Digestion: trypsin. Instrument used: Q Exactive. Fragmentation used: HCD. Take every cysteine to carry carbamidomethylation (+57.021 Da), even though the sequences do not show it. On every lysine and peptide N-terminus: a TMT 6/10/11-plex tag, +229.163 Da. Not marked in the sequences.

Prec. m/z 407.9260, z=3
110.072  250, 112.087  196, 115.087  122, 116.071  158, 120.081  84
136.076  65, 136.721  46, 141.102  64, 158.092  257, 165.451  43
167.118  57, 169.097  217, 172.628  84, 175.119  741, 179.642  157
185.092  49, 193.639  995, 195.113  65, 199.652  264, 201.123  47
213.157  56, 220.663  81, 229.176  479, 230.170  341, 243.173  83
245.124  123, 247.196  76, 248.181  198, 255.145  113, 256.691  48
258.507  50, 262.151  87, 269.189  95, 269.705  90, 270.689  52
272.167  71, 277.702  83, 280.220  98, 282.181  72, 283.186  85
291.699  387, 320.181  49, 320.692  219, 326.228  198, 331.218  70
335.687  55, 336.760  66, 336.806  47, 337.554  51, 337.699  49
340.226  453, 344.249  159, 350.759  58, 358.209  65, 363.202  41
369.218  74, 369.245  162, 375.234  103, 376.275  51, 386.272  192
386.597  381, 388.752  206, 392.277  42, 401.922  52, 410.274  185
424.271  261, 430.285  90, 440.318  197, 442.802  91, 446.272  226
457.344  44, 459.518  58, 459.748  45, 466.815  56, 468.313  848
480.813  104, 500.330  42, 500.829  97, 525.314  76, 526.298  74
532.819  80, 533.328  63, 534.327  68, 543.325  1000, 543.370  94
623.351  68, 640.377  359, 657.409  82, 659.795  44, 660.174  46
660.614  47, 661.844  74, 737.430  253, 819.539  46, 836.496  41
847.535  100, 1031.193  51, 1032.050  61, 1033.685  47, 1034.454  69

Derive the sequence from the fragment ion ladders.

Precursor m/z = 407.9260, charge = 3+, neutral mass = 1220.756 Da.

In the y series, reading runs from the C-terminus and begins at water plus a proton (19.018):
y1 175.119: +156.101 = R
y2 262.151: +87.032 = S
y3 375.234: +113.083 = L/I
y4 446.272: +71.038 = A
y5 543.325: +97.053 = P
y6 640.377: +97.052 = P
y7 737.430: +97.053 = P
y8 836.496: +99.066 = V
MH+ - last y ion: 385.27 = R with the terminal +229.16

Start at 1.007 (a proton) and follow the b series from the N-terminus:
b1 386.272: +385.265 = R with the terminal +229.16
b 847.535: +461.263 = an unread stretch
End of the b ladder to MH+ - H2O: 356.22 = an unread stretch

The matched peptide reads RVPPPALSR and has a calculated mass of 1220.756 Da. These steps cannot tell L from I.

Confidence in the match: 99%
Peak labels: imm R-NH3 112.087 | int(PA-CO) 141.102 | y1-NH3 158.092 | int(PP-CO) 167.118 | int(PA) 169.097 | y1 175.119 | b1²⁺ 193.639 | int(PP) 195.113 | int(LS) 201.123 | intact tag 230.170 | b2²⁺ 243.173 | y2-NH3 245.124 | y2 262.151 | y5²⁺ 272.167 | int(PAL) 282.181 | b3-NH3²⁺ 283.186 | b3²⁺ 291.699 | y6²⁺ 320.692 | b4-H2O²⁺ 331.218 | b4²⁺ 340.226 | y3-NH3 358.209 | int(PPPA) 363.202 | y7²⁺ 369.218 | y3 375.234 | b1 386.272 | b5²⁺ 388.752 | parent-H2O³⁺ 401.922 | b6²⁺ 424.271 | y4 446.272 | a2 457.344 | b2-NH3 468.313 | b7²⁺ 480.813 | y5-H2O 525.314 | y5-NH3 526.298 | y5 543.325 | y6-NH3 623.351 | y6 640.377 | y7 737.430 | a6 819.539 | y8 836.496 | b6 847.535